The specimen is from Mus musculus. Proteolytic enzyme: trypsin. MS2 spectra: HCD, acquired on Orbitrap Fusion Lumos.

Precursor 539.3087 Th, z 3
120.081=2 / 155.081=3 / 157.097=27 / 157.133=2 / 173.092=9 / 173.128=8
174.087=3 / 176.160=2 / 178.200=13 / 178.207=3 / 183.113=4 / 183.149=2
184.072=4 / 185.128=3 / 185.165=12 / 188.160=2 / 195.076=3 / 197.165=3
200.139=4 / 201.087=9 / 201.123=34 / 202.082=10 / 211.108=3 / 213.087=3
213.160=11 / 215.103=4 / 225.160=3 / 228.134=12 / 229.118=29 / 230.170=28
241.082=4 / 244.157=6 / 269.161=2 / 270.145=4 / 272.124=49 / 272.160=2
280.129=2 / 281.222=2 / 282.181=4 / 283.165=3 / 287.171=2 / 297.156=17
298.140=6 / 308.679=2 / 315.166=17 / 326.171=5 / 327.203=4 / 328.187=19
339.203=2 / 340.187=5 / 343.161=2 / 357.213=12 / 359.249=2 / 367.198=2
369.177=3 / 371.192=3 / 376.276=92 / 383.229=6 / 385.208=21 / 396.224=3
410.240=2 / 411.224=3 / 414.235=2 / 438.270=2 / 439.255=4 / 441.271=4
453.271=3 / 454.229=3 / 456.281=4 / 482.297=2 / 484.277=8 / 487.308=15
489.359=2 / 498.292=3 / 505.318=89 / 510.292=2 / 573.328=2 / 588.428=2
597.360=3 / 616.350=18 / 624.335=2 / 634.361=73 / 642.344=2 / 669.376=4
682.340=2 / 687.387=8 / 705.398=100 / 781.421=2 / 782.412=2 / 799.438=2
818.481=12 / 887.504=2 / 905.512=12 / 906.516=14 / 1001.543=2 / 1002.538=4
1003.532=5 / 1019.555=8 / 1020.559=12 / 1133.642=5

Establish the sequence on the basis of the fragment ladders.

Precursor neutral mass is 1614.904 Da (m/z 539.3087, charge state 3+).

Reading the y ions from the C-terminus, with water plus a proton (19.018) as the start:
y1 376.276: +357.258 = K(+229.16)
y2 505.318: +129.042 = E
y3 634.361: +129.043 = E
y4 705.398: +71.037 = A
y5 818.481: +113.083 = L/I
y6 905.512: +87.031 = S
y7 1019.555: +114.043 = N
Gap from the last y ion to MH+: 596.36 = an unresolved gap

b series, reading in from the N-terminus, initial value a proton (1.007):
b? 157.097: +156.090 = possibly R, or G + V
b? 272.124: +115.027 = D
b? 385.208: +113.084 = L/I
b? 484.277: +99.069 = V
b? 597.360: +113.083 = L/I

That gives [156.090 Da]DLVLNSLAEEK[TMT6plex]; these steps do not settle the rest. Leu and Ile weigh the same, so both are written L.

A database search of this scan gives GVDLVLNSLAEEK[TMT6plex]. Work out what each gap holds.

Gap 156.090 -> GV (156.090)
Peptide mass: 1614.903 Da (calculated).

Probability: 99%
Labelled peaks: {"157.097": "b2", "157.133": "internal-LA-CO", "173.092": "internal-AE-CO", "173.128": "internal-SL-CO", "174.087": "internal-NS-CO", "183.113": "internal-SL-H2O", "184.072": "internal-NS-H2O", "185.128": "internal-LA", "185.165": "internal-LV-CO", "200.139": "internal-LN-CO", "201.087": "internal-AE", "201.123": "internal-SL", "202.082": "internal-NS", "213.160": "internal-LV", "215.103": "internal-VD", "228.134": "internal-LN", "229.118": "internal-DL", "230.170": "cleaved tag", "244.157": "y2-H2O^2", "272.124": "b3", "272.160": "internal-SLA", "297.156": "internal-LNS-H2O", "308.679": "y3-H2O^2", "315.166": "internal-LNS", "327.203": "internal-VLN", "328.187": "internal-VDL", "357.213": "a4", "359.249": "y1-NH3", "367.198": "b4-H2O", "376.276": "y1", "385.208": "b4", "414.235": "internal-VLNS", "441.271": "internal-DLVL", "456.281": "a5", "484.277": "b5", "487.308": "y2-H2O", "505.318": "y2", "597.360": "b6", "616.350": "y3-H2O", "634.361": "y3", "687.387": "y4-H2O", "705.398": "y4", "818.481": "y5", "887.504": "y6-H2O", "905.512": "y6", "906.516": "y6 13C", "1001.543": "y7-H2O", "1002.538": "y7-NH3", "1019.555": "y7"}